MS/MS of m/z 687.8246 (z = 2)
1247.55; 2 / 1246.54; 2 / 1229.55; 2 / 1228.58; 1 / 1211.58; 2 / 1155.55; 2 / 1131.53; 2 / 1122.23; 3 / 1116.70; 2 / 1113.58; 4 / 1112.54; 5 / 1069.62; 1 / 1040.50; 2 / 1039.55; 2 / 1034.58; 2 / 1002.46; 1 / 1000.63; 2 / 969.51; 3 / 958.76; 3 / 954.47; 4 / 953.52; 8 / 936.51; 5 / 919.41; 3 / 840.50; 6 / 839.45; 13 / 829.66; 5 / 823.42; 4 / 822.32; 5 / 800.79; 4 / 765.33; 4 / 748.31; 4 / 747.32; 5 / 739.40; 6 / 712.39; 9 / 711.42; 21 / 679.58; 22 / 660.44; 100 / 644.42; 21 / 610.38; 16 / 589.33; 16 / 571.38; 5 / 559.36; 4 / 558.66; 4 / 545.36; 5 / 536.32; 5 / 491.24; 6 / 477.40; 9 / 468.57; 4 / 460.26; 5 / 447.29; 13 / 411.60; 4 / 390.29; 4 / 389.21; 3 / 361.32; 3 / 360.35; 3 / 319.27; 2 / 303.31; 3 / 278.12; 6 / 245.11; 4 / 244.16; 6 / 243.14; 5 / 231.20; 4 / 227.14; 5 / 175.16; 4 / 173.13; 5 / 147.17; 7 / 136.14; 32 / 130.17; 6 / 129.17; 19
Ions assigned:
m/z 129.17: y1-H2O
m/z 136.14: Imm-Y
m/z 147.17: y1
m/z 231.20: a2
m/z 303.31: y2
m/z 390.29: y3
m/z 447.29: y4
m/z 477.40: y8++
m/z 536.32: b4
m/z 610.38: y5
m/z 679.58: precursor-NH3++
m/z 711.42: y6
m/z 712.39: y6 M+1
m/z 747.32: b6-H2O
m/z 765.33: b6
m/z 839.45: y7
m/z 840.50: y7 M+1
m/z 936.51: y8-NH3
m/z 953.52: y8
m/z 954.47: y8 M+1
m/z 1116.70: y9
m/z 1211.58: b10-NH3
m/z 1228.58: b10
Peptide call: [Gln->pyro-Glu]-QFYNQTYGSRK
Confidence in the match: very strong
Chemical formula: C62H87N17O19
Precursor mass error: -1.3 ppm
Cleavages seen: 9 of 10
Protein: OTU domain-containing protein 4 (Otud4, B2RRE7)
Residues: 1034-1044
Residues whose order the peaks leave open: Q1-F2

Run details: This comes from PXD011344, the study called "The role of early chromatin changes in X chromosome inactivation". The sample was sourced from Mus musculus. Experimental condition: strain: TX1072 female embryonic stem cell line or derived clone; material: embryonic stem cell nuclear extract; extract: anti-FLAG immunoprecipitation, on-bead digest. The protease here was trypsin. Instrument and fragmentation method: Orbitrap Fusion, HCD. Fragment masses are of low resolution, good to about 0.5 m/z.